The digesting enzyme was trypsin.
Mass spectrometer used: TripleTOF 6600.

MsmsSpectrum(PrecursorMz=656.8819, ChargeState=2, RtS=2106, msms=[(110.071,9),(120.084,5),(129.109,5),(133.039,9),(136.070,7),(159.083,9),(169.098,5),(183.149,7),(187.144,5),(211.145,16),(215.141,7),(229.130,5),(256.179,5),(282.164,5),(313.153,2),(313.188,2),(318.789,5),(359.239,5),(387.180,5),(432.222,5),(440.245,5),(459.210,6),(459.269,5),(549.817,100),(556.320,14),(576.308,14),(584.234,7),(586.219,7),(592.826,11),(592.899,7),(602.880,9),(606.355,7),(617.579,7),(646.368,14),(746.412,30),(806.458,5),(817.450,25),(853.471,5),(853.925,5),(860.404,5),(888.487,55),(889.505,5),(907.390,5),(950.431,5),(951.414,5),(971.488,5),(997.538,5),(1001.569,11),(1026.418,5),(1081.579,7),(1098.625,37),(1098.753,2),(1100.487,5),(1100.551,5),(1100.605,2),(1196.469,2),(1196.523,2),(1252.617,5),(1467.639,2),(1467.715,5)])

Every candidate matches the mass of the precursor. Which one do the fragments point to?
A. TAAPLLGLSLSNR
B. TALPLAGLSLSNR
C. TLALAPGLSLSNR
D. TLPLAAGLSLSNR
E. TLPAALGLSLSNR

Answer: D
Ion matches (b and y): 3 for A, 4 for B, 6 for C, 9 for D and 7 for E.

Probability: 0.99
Fragment assignments: 183.149 (int(LP-CO)) | 187.144 (a2) | 211.145 (int(LP)) | 215.141 (b2) | 313.188 (int(LAAG)) | 549.817 (y11++) | 576.308 (y5) | 606.355 (y12++) | 746.412 (y7) | 817.450 (y8) | 888.487 (y9) | 1001.569 (y10) | 1098.625 (y11)